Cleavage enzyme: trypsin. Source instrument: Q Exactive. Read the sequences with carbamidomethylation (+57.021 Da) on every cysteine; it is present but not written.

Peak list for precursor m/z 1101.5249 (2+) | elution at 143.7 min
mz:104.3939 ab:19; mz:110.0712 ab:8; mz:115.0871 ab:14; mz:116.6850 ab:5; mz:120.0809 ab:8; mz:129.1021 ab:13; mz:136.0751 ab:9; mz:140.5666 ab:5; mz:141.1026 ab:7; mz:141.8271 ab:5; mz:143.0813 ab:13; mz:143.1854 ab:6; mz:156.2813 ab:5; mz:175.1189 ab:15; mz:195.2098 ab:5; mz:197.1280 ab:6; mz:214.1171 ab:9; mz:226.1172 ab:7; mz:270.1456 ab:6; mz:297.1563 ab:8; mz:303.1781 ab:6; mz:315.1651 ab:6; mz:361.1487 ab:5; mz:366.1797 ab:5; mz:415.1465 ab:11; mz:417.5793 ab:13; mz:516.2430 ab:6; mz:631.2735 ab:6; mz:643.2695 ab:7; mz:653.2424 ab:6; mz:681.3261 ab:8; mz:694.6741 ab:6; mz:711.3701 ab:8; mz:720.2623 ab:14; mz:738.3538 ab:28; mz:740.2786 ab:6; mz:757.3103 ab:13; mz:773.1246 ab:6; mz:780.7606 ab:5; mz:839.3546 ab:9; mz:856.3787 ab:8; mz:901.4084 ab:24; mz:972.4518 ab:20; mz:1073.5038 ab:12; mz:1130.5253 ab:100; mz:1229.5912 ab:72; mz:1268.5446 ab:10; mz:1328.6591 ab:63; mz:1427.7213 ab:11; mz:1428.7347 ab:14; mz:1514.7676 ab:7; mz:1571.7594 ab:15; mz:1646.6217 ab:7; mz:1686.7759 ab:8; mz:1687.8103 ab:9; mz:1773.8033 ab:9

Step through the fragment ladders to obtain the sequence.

Precursor record: m/z 1101.5249 | charge 2+ | neutral mass 2201.035 Da.

y-ion series, C-terminus onward, starting at 19.018 (water plus a proton):
y1 175.1189: +156.1011 = R
y? 303.1781: +128.0592 = a gap that may be Q, or A + G (this step gives no order)
y? 681.3261: +378.1480 = an unread stretch
y? 738.3538: +57.0277 = G
y? 901.4084: +163.0546 = Y
y? 972.4518: +71.0434 = A
y? 1073.5038: +101.0520 = T
y? 1130.5253: +57.0215 = G
y? 1229.5912: +99.0659 = V
y? 1328.6591: +99.0679 = V
y? 1427.7213: +99.0622 = V
y? 1514.7676: +87.0463 = S
Delta (MH+ - last y): 687.27 = an unread stretch

b series, N-terminal end first, starting from the mass of a proton (1.007):
b2 143.0813: +142.0740 = maybe A + A
b3 214.1171: +71.0358 = A
b4 315.1651: +101.0480 = T
b6 516.2430: +201.0779 = a gap that may be N + S (this step gives no order)
b7 631.2735: +115.0305 = D

Across the two ladders, b 631.2735 to the complement of y 1514.7676: 57.01 = G

Together the steps give <gap 142.0740>AT<gap 201.0779>DGSVVVGTAYG<gap 378.1480><gap 128.0592>R, with each open stretch written as its mass.

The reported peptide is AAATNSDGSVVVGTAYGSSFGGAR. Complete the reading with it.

Gap 142.0740 -> AA (142.074)
Gap 201.0779 -> NS (201.075)
Gap 378.1480 -> SSFG (378.154)
Gap 128.0592 -> GA (128.059)
Calculated mass 2201.035 Da; observed 2201.035 Da.

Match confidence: secure
Annotation: 175.12 (y1) | 303.18 (y3) | 681.33 (y7) | 738.35 (y8) | 901.41 (y9) | 972.45 (y10) | 1073.50 (y11) | 1130.53 (y12) | 1229.59 (y13) | 1328.66 (y14) | 1427.72 (y15) | 1514.77 (y16) | 1571.76 (y17) | 1686.78 (y18) | 143.08 (b2) | 214.12 (b3) | 315.17 (b4) | 516.24 (b6) | 631.27 (b7) | 297.16 (b4-H2O) | 757.31 (b9-H2O) | 856.38 (b10-H2O) | 115.09 (a2) | 120.08 (imm(F)) | 136.08 (imm(Y)) | 1428.73 (y15 iso1)